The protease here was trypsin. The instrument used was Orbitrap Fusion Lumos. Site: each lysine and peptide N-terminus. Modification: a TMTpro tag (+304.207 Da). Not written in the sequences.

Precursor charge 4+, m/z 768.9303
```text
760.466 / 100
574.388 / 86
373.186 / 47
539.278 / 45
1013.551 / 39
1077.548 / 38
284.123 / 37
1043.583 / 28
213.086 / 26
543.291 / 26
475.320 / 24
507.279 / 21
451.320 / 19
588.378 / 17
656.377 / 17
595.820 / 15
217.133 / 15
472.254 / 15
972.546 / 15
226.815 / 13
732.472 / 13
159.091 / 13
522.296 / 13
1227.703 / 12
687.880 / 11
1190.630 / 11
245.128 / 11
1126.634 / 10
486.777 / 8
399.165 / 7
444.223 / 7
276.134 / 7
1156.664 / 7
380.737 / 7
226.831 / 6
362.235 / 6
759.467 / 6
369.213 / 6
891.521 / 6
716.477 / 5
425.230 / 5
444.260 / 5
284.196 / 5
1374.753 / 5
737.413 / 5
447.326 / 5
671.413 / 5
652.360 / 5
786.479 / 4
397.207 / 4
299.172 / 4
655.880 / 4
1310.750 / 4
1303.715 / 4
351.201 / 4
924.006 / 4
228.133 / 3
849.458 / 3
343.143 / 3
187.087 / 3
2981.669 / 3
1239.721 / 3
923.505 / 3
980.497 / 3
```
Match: GIVWPDAIAPFQVAILPMNM(ox)HK
Chance of being right: 99%
Elemental formula: C131[13C]14H228N30[15N]4O34S2
Mass error: -0.9 ppm
Share of listed intensity explained: 90%
Cleavages seen: 17 of 21
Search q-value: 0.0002
Residues the ladder does not order: P5-D6, P10-Q12, N19-M20
Explained peaks: 159.091 = immonium W, 213.086 = int(PD), 217.133 = int(PF-CO), 228.133 = int(QV), 245.128 = int(PF), 276.134 = int(FQ), 284.123 = int(PDA), 284.196 = int(VAI), 299.172 = int(QVA), 343.143 = int(PMN), 362.235 = b1, 373.186 = int(PFQ), 397.207 = int(PDAI), 399.165 = int(WPD), 425.230 = y4^2+, 444.223 = int(APFQ), 447.326 = a2, 451.320 = y1, 472.254 = int(PFQV), 475.320 = b2, 507.279 = y6-CH4SO^2+, 539.278 = y6^2+, 543.291 = int(PFQVA), 574.388 = b3, 588.378 = y2, 595.820 = y7^2+, 652.360 = y8^2+, 655.880 = y9-CH4SO^2+, 656.377 = int(PFQVAI), 671.413 = y3-CH4SO, 687.880 = y9^2+, 732.472 = a4, 737.413 = y10^2+, 760.466 = b4, 849.458 = y4, 923.505 = y13^2+, 924.006 = y13^2+ M+1, 972.546 = b6, 980.497 = y5, 1013.551 = y6-CH4SO, 1043.583 = b7, 1077.548 = y6, 1126.634 = y7-CH4SO, 1156.664 = b8, 1190.630 = y7, 1227.703 = b9, 1239.721 = y8-CH4SO, 1303.715 = y8, 1310.750 = y9-CH4SO, 1374.753 = y9